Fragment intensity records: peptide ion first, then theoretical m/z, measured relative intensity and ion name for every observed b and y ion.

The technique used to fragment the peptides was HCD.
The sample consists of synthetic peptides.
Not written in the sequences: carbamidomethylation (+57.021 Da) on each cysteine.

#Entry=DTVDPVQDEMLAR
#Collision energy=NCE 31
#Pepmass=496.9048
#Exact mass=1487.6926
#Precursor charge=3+
175.119(1000) = y1
217.082(632) = b2
245.644(34) = y4²⁺
246.156(932) = y2
316.150(307) = b3
359.240(409) = y3
367.679(42) = y6²⁺
431.177(654) = b4
431.708(40) = y7²⁺
490.281(402) = y4
528.230(376) = b5
529.769(137) = y9²⁺
619.323(354) = y5
627.298(151) = b6
636.816(101) = y11²⁺
687.340(168) = y12²⁺
734.350(928) = y6
755.357(82) = b7
862.409(573) = y7
870.384(31) = b8
999.427(11) = b9
1058.530(27) = y9
1173.557(11) = y10

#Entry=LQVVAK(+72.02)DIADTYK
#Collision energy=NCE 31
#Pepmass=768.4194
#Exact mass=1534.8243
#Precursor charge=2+
147.113(174) = y1
242.150(1000) = b2
310.176(114) = y2
341.218(393) = b3
355.690(19) = y6²⁺
356.224(27) = b6²⁺
411.224(91) = y3
413.203(58) = y7²⁺
440.287(25) = b4
511.324(12) = b5
513.261(2) = y8²⁺
526.251(112) = y4
597.288(151) = y5
710.372(176) = y6
711.440(2) = b6
825.399(151) = y7
826.467(11) = b7
1025.515(173) = y8
1096.552(288) = y9
1195.620(236) = y10
1294.689(255) = y11
1422.747(4) = y12

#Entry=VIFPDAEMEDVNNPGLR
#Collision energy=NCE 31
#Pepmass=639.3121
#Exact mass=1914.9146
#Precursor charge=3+
175.119(1000) = y1
213.160(586) = b2
221.642(158) = y4²⁺
288.203(216) = y2
345.224(195) = y3
442.277(934) = y4
556.320(354) = y5
637.296(14) = y11²⁺
670.363(522) = y6
730.328(242) = y13²⁺
772.388(206) = b7
778.854(123) = y14²⁺
852.388(40) = y15²⁺
884.458(373) = y8
903.428(134) = b8
1013.501(201) = y9
1144.542(59) = y10
1147.498(44) = b10
1273.584(55) = y11
1344.621(28) = y12

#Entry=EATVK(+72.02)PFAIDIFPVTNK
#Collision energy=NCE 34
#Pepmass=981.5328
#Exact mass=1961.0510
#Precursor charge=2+
147.113(244) = y1
201.087(259) = b2
261.156(365) = y2
302.135(387) = b3
362.203(258) = y3
401.203(172) = b4
558.325(1000) = y5
705.393(280) = y6
781.435(84) = y13²⁺
818.477(69) = y7
933.504(158) = y8

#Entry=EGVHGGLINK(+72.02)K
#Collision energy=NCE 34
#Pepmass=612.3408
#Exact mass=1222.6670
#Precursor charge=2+
147.113(167) = y1
187.071(126) = b2
286.140(22) = b3
347.229(405) = y2
423.199(201) = b4
461.272(354) = y3
469.775(1000) = y8²⁺
480.220(75) = b5
519.309(45) = y9²⁺
537.242(62) = b6
539.288(27) = b10²⁺
547.819(116) = y10²⁺
574.356(120) = y4
650.326(184) = b7
687.440(45) = y5
744.461(195) = y6
763.410(155) = b8
801.483(886) = y7
877.453(215) = b9
938.542(224) = y8
1037.610(10) = y9
1077.569(89) = b10

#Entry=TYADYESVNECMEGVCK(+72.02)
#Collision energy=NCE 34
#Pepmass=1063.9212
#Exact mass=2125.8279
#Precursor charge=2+
265.118(1000) = b2
336.155(158) = b3
451.182(333) = b4
1198.454(328) = y9

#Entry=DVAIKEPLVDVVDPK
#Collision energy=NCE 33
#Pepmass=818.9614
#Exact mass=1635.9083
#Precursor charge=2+
147.113(82) = y1
215.103(396) = b2
244.166(1000) = y2
286.140(822) = b3
359.193(69) = y3
399.224(149) = b4
458.261(45) = y4
491.284(12) = y9²⁺
527.319(22) = b5
540.800(4) = b10²⁺
557.329(76) = y5
619.853(42) = y11²⁺
656.361(290) = b6
672.356(53) = y6
676.395(11) = y12²⁺
711.914(16) = y13²⁺
753.414(15) = b7
761.448(10) = y14²⁺
771.425(32) = y7
866.498(43) = b8
884.509(17) = y8
965.567(47) = b9
981.562(463) = y9
1080.594(74) = b10
1110.604(203) = y10
1179.662(67) = b11
1238.699(228) = y11
1278.730(25) = b12
1351.783(31) = y12
1393.757(158) = b13
1422.820(20) = y13

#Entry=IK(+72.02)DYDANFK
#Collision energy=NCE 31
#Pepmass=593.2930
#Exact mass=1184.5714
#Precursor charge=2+
147.113(442) = y1
240.134(13) = y4²⁺
294.181(338) = y2
314.207(312) = b2
379.179(15) = y6²⁺
408.224(246) = y3
429.234(174) = b3
479.261(390) = y4
536.751(234) = y8²⁺
592.298(174) = b4
707.325(93) = b5
757.352(396) = y6
872.378(1000) = y7
892.405(51) = b7
1072.495(484) = y8